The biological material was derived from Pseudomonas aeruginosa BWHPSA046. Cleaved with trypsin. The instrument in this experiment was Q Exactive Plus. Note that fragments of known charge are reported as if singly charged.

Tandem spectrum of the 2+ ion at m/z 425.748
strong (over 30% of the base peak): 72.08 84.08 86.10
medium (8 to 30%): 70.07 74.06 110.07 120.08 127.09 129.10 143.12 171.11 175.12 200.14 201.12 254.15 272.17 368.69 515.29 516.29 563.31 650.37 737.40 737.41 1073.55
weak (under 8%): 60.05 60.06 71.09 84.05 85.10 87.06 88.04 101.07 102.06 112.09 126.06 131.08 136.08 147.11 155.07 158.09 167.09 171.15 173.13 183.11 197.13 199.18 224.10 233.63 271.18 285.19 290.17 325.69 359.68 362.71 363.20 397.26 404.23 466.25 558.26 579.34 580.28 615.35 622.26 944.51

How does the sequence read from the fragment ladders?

The precursor has m/z 425.748 and charge 2+, which gives a neutral mass of 849.481 Da.

From the C-terminus, the y series, with water plus one proton (19.018) as its origin:
y1 175.12: +156.10 = R
y2 272.17: +97.05 = P
y3 466.25: +194.08 = H(+57.02)
y5 650.37: +184.12 = a gap consistent with A + L/I
y6 737.41: +87.04 = S
What remains between the final y ion and the whole peptide (MH+)? 113.08 = L/I

b series, read from the N-terminus, starting from a proton (1.007):
b2 201.12: +200.11 = a gap consistent with L/I + S, or T + V
b ion 579.34: +378.22 = an unresolved gap
What is left from the last b ion to MH+ less water: 253.14 = a gap consistent with P + R

These steps get as far as LS[184.12]H(cam)PR, leaving the gaps open. Any L could be I.

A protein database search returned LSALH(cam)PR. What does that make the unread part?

- AL: calculated 184.121, observed 184.12
The whole peptide comes to 849.482 Da, against 849.481 measured.

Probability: 90%
Peaks accounted for:
* 60.05 = imm S
* 70.07 = imm P
* 86.10 = imm L/I
* 110.07 = imm H
* 112.09 = imm R-NH3
* 158.09 = y1-NH3
* 173.13 = a2
* 175.12 = y1
* 183.11 = b2-H2O
* 201.12 = b2
* 254.15 = b3-H2O
* 272.17 = y2
* 290.17 = y4^2+
* 325.69 = y5^2+
* 466.25 = y3
* 579.34 = b5
* 650.37 = y5
* 737.41 = y6